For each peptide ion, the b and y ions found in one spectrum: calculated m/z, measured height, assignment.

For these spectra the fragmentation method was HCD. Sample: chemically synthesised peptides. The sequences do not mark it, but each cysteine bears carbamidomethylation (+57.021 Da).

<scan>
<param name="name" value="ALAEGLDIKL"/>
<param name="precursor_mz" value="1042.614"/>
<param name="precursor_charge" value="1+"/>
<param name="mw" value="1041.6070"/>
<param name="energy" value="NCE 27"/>
<mass>185.128 256.166 260.197 373.281 442.230 488.308 555.314 601.392 658.413 670.341 783.425 787.456 858.493 971.577</mass>
<h>27 25 61 99 71 121 147 27 145 999 752 73 109 10</h>
<annotation>"b2" "b3" "y2" "y3" "b5" "y4" "b6" "y5" "y6" "b7" "b8" "y7" "y8" "y9"</annotation>
</scan>

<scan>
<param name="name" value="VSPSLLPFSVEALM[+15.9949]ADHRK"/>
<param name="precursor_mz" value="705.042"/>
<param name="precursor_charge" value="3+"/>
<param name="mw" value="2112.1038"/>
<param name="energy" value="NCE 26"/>
<mass>147.113 187.108 220.640 303.214 440.273 484.277 555.300 593.306 597.361 636.822 710.356 758.882 773.372 815.424 871.967 915.483 957.493 964.009 1007.525 1086.536 1516.758</mass>
<h>17 120 29 10 45 15 11 10 24 15 11 999 19 270 151 166 24 372 40 12 24</h>
<annotation>"y1" "b2" "y3++" "y2" "y3" "b5" "y4" "y10++" "b6" "y11++" "y12++" "y13++" "y6" "y14++" "y15++" "y16++" "y8" "y17++" "y18++" "y9" "y13"</annotation>
</scan>

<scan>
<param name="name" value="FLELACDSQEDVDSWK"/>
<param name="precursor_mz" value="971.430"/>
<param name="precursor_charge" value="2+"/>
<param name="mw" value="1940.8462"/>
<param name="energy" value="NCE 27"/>
<mass>147.113 261.160 333.192 390.202 420.224 503.286 535.251 574.324 634.320 684.772 720.291 734.354 749.346 776.833 841.354 849.381 878.389 897.896 936.413 1006.448 1064.472 1093.480 1193.514 1208.507 1308.541 1368.537 1407.610 1439.574 1522.637 1552.658 1681.701 1794.785</mass>
<h>116 787 122 999 233 264 354 207 165 93 80 58 205 95 97 56 212 34 27 114 25 304 25 401 28 832 20 762 17 281 141 10</h>
<annotation>"y1" "b2" "y2" "b3" "y3" "b4" "y4" "b5" "y5" "y11++" "y12++" "b6" "y6" "y13++" "y14++" "b7" "y7" "y15++" "b8" "y8" "b9" "y9" "b10" "y10" "b11" "y11" "b12" "y12" "b13" "y13" "y14" "y15"</annotation>
</scan>

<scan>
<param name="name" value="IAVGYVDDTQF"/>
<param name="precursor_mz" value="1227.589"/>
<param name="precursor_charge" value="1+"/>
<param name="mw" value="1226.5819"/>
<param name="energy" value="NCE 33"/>
<mass>166.086 185.128 284.197 294.145 341.218 395.193 504.282 510.219 603.350 625.246 718.377 724.315 833.404 934.452 1062.510</mass>
<h>69 999 340 361 676 89 966 23 156 28 96 45 76 35 30</h>
<annotation>"y1" "b2" "b3" "y2" "b4" "y3" "b5" "y4" "b6" "y5" "b7" "y6" "b8" "b9" "b10"</annotation>
</scan>

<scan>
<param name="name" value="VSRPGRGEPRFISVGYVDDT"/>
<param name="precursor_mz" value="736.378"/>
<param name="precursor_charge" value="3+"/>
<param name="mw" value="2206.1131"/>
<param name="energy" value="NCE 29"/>
<mass>120.066 235.092 327.196 343.209 350.119 355.706 420.228 546.805 620.339 676.881 769.931 798.442 879.974 929.508 932.963 987.021 1044.535 1368.679</mass>
<h>343 266 180 151 95 48 999 94 531 88 85 296 539 197 206 228 83 210</h>
<annotation>"y1" "y2" "b6++" "b3" "y3" "b7++" "b8++" "b10++" "b11++" "b12++" "b14++" "b15++" "b16++" "b17++" "y17++" "b18++" "b19++" "y12"</annotation>
</scan>

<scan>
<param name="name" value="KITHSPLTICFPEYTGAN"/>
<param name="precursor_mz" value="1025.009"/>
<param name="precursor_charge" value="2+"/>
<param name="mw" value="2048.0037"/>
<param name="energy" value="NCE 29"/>
<mass>133.061 204.098 261.119 362.167 480.293 525.230 567.325 649.850 698.376 751.326 762.898 777.462 844.429 878.509 894.953 898.394 923.464 958.982 991.594 1058.425 1151.624 1298.693</mass>
<h>274 158 161 537 259 238 371 265 194 999 577 214 353 158 363 298 252 510 615 245 441 856</h>
<annotation>"y1" "y2" "y3" "y4" "b4" "y5" "b5" "b11++" "b12++" "y7" "b13++" "b7" "b14++" "b8" "b15++" "y8" "b16++" "b17++" "b9" "y9" "b10" "b11"</annotation>
</scan>

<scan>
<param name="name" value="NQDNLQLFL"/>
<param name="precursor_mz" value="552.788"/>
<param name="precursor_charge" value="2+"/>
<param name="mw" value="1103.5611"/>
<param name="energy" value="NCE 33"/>
<mass>132.102 279.170 472.179 585.263 713.321</mass>
<h>999 467 301 449 263</h>
<annotation>"y1" "y2" "b4" "b5" "b6"</annotation>
</scan>

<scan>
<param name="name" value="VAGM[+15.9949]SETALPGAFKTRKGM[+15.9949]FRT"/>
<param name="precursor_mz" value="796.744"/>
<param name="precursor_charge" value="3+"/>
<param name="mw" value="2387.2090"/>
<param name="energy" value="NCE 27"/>
<mass>120.066 171.113 228.134 375.170 462.202 591.244 644.353 708.382 756.909 813.451 848.969 876.413 899.493 964.015 1007.531 1081.048 1109.559</mass>
<h>12 154 209 139 26 32 21 37 999 298 449 29 639 312 714 46 150</h>
<annotation>"y1" "b2" "b3" "b4" "b5" "b6" "y10++" "y12++" "y13++" "y14++" "y15++" "b9" "y16++" "y17++" "y18++" "y19++" "y20++"</annotation>
</scan>

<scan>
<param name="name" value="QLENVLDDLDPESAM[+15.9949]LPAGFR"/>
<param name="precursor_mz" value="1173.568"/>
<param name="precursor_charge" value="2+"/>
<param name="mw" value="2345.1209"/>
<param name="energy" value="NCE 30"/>
<mass>175.119 242.150 322.187 371.193 379.209 450.246 485.235 547.299 584.304 596.295 660.383 697.388 807.418 812.415 878.455 927.442 965.487 1040.526 1094.530 1155.553 1191.583 1306.610 1381.648 1419.694 1534.721 1649.748 1762.832 1861.900</mass>
<h>76 135 35 152 114 28 161 762 218 27 143 68 103 61 89 77 125 37 31 103 999 280 12 97 106 190 157 19</h>
<annotation>"y1" "b2" "y2" "b3" "y3" "y4" "b4" "y5" "b5" "y11++" "y6" "b6" "y7" "b7" "y8" "b8" "y9" "b9" "y10" "b10" "y11" "y12" "b12" "y13" "y14" "y15" "y16" "y17"</annotation>
</scan>